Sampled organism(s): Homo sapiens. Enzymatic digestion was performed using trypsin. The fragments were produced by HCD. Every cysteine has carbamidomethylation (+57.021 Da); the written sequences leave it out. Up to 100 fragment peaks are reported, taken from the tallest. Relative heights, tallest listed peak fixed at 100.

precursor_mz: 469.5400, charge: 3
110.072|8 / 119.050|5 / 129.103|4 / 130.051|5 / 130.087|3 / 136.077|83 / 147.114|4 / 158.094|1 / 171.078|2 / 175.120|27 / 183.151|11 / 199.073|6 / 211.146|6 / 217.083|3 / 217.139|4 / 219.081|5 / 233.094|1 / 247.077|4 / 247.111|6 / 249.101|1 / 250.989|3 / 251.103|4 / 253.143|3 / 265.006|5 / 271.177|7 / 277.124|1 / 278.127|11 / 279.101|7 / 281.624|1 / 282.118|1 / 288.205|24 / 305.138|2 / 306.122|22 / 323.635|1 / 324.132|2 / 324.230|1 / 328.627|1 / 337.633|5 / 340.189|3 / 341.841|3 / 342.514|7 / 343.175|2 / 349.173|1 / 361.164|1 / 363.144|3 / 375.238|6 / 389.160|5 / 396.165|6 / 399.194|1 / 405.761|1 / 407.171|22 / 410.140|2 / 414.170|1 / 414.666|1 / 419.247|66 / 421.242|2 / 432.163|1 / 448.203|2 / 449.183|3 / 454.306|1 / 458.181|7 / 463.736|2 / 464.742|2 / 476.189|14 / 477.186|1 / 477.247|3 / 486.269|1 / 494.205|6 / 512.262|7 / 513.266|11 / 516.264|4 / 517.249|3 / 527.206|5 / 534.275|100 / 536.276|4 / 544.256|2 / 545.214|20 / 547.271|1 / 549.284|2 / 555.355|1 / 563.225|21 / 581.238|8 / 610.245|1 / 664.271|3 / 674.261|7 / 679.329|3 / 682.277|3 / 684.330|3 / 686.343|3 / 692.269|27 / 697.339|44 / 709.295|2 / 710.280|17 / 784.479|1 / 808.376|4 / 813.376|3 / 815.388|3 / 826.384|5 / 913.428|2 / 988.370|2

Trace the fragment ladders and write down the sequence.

Precursor m/z = 469.5400, charge = 3+, neutral mass = 1405.598 Da.

In the y series, reading runs from the C-terminus and begins at water plus a proton (19.018):
y1 175.120: +156.102 = R
y2 288.205: +113.085 = L/I
y3 419.247: +131.042 = M
y4 534.275: +115.028 = D
y5 697.339: +163.064 = Y
y6 826.384: +129.045 = E
Interval from the last y ion to the full peptide (MH+): 580.22 = unidentified residues

b series | from N-terminus | start H+ (1.007):
b? 306.122: +305.115 = unidentified residues
b? 407.171: +101.049 = T
b? 494.205: +87.034 = S
b? 581.238: +87.033 = S
b? 710.280: +129.042 = E
b? 988.370: +278.090 = a gap that could be D + Y, or F + M, or M + M(+15.99)
Mass difference, last b ion to MH+ minus H2O: 400.22 = unidentified residues

The steps fix <305.115>TSSEYDMLR, where a mass stands for residues that they leave open. Read L as L or I.

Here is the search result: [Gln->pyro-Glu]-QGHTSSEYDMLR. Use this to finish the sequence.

Gap 305.115 -> [Gln->pyro-Glu]-QGH (305.112)
Calculated mass 1405.593 Da; observed 1405.598 Da.

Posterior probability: 99%
Assignments:
110.072: immonium H
136.077: immonium Y
158.094: y_1-NH3
175.120: y_1
199.073: internal SE-H2O
217.083: internal SE
219.081: internal DM-CO
247.077: internal DM
251.103: internal YD-CO
271.177: y_2-NH3
278.127: a_3
279.101: internal YD
282.118: b_6-H2O^2+
288.205: y_2
306.122: b_3
349.173: y_5^2+
389.160: b_4-H2O
407.171: b_4
410.140: internal YDM
419.247: y_3
448.203: y_7-H2O^2+
476.189: b_5-H2O
494.205: b_5
516.264: y_4-H2O
517.249: y_4-NH3
534.275: y_4
563.225: b_6-H2O
581.238: b_6
679.329: y_5-H2O
692.269: b_7-H2O
697.339: y_5
710.280: b_7
808.376: y_6-H2O
826.384: y_6
988.370: b_9